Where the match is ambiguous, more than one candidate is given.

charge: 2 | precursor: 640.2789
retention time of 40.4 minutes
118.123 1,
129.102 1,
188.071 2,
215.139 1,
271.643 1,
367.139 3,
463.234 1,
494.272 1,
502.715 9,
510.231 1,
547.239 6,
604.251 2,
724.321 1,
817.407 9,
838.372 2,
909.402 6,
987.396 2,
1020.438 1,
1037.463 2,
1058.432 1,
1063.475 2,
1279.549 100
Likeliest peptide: SEMDRRNDAW
Match confidence: 90%
Elemental formula: C51H78N18O19S
Precursor error: +1.7 ppm
Explained intensity: 79%
Organism: Homo sapiens
Residues whose order the peaks leave open: S1-E2, M3-D4, R5-D8, A9-W10
Peak labels:
502.72,b8 2+
817.41,y6
987.40,b8-NH3
1058.43,b9-NH3
1063.48,y8
1279.55,prec
Probable co-eluting peptide: LEQANDDARTF, charge 2, m/z 640.30; its peaks: y4 494.27, y6 724.32, y7 838.37, y8 909.40, y9 1037.46

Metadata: Sample: Homo sapiens. Sample details: material: primary tumor tissue (sigmoid colon); clinical group: colon adenocarcinoma; extract: HLA class I peptides (W6/32 immunoprecipitation). The peptides were analyzed without enzymatic digestion. Instrument used: Orbitrap Ascend.